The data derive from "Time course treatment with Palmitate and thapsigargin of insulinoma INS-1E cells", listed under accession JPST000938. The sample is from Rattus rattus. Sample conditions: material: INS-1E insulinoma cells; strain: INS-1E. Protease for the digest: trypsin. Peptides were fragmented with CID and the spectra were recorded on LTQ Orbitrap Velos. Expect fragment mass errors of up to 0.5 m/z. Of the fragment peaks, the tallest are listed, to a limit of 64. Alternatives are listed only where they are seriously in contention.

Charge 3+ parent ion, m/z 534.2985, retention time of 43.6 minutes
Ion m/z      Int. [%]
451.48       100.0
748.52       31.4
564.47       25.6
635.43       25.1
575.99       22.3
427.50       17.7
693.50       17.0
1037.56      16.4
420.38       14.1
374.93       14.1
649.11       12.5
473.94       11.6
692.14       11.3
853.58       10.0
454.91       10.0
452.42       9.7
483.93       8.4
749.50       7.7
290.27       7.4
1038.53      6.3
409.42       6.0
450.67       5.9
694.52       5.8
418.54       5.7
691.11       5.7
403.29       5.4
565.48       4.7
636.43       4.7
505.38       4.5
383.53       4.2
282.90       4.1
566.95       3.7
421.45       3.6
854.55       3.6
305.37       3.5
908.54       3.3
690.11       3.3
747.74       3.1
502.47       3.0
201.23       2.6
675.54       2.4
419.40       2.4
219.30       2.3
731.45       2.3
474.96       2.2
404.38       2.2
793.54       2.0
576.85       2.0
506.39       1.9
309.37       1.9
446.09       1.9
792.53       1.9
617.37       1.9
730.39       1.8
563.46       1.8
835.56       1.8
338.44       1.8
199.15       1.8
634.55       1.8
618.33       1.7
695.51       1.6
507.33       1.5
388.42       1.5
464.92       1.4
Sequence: [iTRAQ8plex]-DSQIC[Carbamidomethyl]ELK[iTRAQ8plex]
Estimated probability: 99%
Modifications: an iTRAQ 8-plex tag on the N-terminus, carbamidomethylation on C5 and an iTRAQ 8-plex tag on K8
Share of listed intensity explained: 73%
Bonds covered: 6 of 7
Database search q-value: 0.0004
Measured neutral mass: 1599.874 Da
Order not fixed by the main ion series: S2-Q3
Marked peaks: 451.48 y1, 748.52 b4, 564.47 y2, 635.43 b3, 575.99 b7^2, 427.50 y4^2, 693.50 y3, 1037.56 b6, 420.38 b1, 374.93 b4^2, 853.58 y4, 454.91 b5^2, 452.42 y1 isotope, 483.93 y5^2, 749.50 b4 isotope, 1038.53 b6 isotope, 694.52 y3 isotope, 565.48 y2 isotope, 636.43 b3 isotope, 282.90 y2^2, 566.95 b7-H2O^2, 421.45 b1 isotope, 854.55 y4 isotope, 908.54 b5, 675.54 y3-H2O, 731.45 b4-NH3